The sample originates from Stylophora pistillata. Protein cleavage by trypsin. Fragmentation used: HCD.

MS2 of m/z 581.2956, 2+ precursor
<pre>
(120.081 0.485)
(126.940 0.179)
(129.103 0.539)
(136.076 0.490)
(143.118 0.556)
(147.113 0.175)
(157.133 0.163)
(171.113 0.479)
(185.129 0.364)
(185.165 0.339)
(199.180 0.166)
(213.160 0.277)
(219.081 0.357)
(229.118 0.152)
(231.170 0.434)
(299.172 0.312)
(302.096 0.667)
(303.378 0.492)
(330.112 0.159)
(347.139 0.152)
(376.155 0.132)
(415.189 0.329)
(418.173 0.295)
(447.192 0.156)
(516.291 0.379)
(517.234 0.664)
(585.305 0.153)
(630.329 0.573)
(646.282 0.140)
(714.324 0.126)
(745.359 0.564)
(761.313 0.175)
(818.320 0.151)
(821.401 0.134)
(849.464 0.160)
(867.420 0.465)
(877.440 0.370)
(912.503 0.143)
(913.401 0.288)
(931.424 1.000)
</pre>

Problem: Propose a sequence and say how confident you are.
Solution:
#1 VAQAM[Oxidation]IDEGLV | very high, 99%

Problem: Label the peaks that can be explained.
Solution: a(2) = 143.118; b(2) = 171.113; y(2)-H2O = 213.160; y(2) = 231.170; b(3) = 299.172; int(QAM[Oxidation]) = 347.139; int(M[Oxidation]ID) = 376.155; int(AQAM[Oxidation]) = 418.173; int(AM[Oxidation]ID) = 447.192; b(6) = 630.329; b(7) = 745.359; b(9)-CH4SO = 867.420; b(9)-H2O = 913.401; b(9) = 931.424